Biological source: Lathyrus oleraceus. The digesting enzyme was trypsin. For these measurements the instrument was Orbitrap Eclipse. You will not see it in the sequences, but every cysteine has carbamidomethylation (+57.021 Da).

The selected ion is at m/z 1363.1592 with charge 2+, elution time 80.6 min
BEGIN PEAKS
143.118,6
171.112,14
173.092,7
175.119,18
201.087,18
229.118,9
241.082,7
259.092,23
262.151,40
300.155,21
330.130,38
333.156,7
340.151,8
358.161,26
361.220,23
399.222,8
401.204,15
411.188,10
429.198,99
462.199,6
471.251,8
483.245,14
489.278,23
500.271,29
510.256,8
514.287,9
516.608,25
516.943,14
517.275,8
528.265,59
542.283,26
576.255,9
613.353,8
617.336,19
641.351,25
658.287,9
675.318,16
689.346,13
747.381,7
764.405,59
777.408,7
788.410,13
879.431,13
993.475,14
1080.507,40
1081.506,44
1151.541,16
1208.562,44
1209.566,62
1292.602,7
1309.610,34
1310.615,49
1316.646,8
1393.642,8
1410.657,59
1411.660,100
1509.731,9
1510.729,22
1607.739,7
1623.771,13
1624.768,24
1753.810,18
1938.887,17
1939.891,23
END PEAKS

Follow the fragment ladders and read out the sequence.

The precursor at m/z 1363.1592 with charge 2+ has a neutral mass of 2724.304 Da.

y ions read from the C-terminal end; the starting point is water plus a proton (19.018):
y1 175.119: +156.101 = R
y2 262.151: +87.032 = S
y3 361.220: +99.069 = V
y4 489.278: +128.058 = Q
y5 617.336: +128.058 = Q
y6 764.405: +147.069 = F
y7 879.431: +115.026 = D
y8 993.475: +114.044 = N
y9 1080.507: +87.032 = S
y10 1151.541: +71.034 = A
y11 1208.562: +57.021 = G
y12 1309.610: +101.048 = T
y13 1410.657: +101.047 = T
y14 1509.731: +99.074 = V
y15 1623.771: +114.040 = N
Taking the last y ion from MH+ leaves 1101.54 = a gap (residues unknown)

b ions: N-terminus first, starting mass one proton (1.007):
b2 171.112: +170.105 = a gap that may be A + V, or G + L/I (this step gives no order)
b3 300.155: +129.043 = E
b4 429.198: +129.043 = E
b5 528.265: +99.067 = V
b6 641.351: +113.086 = L/I

Across the two ladders, b 641.351 to the complement of y 1623.771: 461.20 = a gap (residues unknown)

The steps fix (170.105 Da)EEVL(461.20 Da)NVTTGASNDFQQVSR, where a mass stands for residues that they leave open. Each L may be isoleucine.

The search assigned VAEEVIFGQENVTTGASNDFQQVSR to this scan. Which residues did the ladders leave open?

The gap of 170.105 is VA, calculated 170.106.
The gap of 461.20 is FGQE, calculated 461.191.
The peptide's calculated mass is 2724.299 Da.

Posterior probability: 99%
Labelled peaks: 1411.660: y(13) isotope, 429.198: b(4), 1209.566: y(11) isotope, 764.405: y(6), 528.265: b(5), 1410.657: y(13), 1310.615: y(12) isotope, 1208.562: y(11), 1081.506: y(9) isotope, 1080.507: y(9), 262.151: y(2), 330.130: internal AEE, 1309.610: y(12), 500.271: a(5), 358.161: internal EEV, 641.351: b(6), 1624.768: y(15) isotope, 259.092: internal EE, 489.278: y(4), 361.220: y(3), 300.155: b(3), 617.336: y(5), 201.087: internal AE, 175.119: y(1), 1151.541: y(10), 401.204: a(4), 171.112: b(2), 993.475: y(8), 1623.771: y(15), 879.431: y(7), 411.188: b(4)-18, 229.118: internal EV, 1509.731: y(14), 1393.642: y(13)-17, 510.256: b(5)-18, 340.151: internal EEV-18, 613.353: a(6), 173.092: internal AE-28, 241.082: internal EE-18, 333.156: internal FGQ, 747.381: y(6)-17, 143.118: a(2), 462.199: internal FGQE